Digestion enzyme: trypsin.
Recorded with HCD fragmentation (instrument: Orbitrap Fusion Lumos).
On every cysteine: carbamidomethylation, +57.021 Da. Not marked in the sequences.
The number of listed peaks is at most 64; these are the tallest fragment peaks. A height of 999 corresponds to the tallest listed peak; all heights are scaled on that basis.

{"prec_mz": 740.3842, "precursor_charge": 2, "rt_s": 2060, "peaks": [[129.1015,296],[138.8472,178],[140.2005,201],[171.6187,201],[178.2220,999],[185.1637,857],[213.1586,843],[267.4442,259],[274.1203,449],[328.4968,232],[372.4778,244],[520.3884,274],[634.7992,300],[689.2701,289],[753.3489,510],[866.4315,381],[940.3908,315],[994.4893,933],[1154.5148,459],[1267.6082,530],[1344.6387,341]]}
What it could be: {"IVICGAISQYNNK": "highly likely, 90%"}
Mods: only the fixed ones | Precursor mass error: -0.9 ppm | Precursor neutral mass: 1478.754 Da | Stretches of unproven order: I1-V2, G5-A6, S8-K13
Explained peaks:
mz,ion
753.3489,y6
866.4315,y7 +I
994.4893,y9 +GA
1154.5148,y10 +C
1267.6082,y11 +I
213.1586,b2 +IV
129.1015,y1-H2O
185.1637,a2
274.1203,internal IC